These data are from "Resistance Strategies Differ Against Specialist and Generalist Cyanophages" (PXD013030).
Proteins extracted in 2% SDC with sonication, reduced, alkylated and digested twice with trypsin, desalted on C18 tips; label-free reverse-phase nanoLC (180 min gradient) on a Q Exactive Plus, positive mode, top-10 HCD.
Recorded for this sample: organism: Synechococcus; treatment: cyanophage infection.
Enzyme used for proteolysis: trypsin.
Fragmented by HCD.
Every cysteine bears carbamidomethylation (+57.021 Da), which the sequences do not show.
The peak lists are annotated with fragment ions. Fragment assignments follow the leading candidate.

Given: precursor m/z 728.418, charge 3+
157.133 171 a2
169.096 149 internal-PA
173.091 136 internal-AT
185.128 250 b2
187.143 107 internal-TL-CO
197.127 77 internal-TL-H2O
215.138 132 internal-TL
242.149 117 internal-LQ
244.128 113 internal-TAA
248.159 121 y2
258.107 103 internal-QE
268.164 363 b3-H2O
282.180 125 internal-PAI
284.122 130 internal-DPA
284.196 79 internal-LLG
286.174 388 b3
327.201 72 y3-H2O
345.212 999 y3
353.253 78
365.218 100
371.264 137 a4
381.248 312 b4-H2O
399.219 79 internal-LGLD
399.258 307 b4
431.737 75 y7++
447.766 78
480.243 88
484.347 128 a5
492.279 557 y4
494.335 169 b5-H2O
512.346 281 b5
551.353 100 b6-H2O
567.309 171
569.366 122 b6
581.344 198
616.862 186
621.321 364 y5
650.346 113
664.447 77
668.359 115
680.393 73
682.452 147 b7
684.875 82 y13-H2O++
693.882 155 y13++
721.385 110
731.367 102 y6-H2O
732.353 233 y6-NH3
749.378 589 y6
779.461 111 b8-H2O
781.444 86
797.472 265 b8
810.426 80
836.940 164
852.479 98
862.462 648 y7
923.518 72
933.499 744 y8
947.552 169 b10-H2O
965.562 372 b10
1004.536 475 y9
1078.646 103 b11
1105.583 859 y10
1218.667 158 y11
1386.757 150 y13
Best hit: LATLLGLDPAITAALQEFPTK
P(correct): 90%
Chemical formula: C101H167N23O30
Explained intensity: 86%
Bonds covered: 17 of 20
Observed mass: 2182.232 Da
Residues the ladder does not order: L1-A2, P9-A10, T20-K21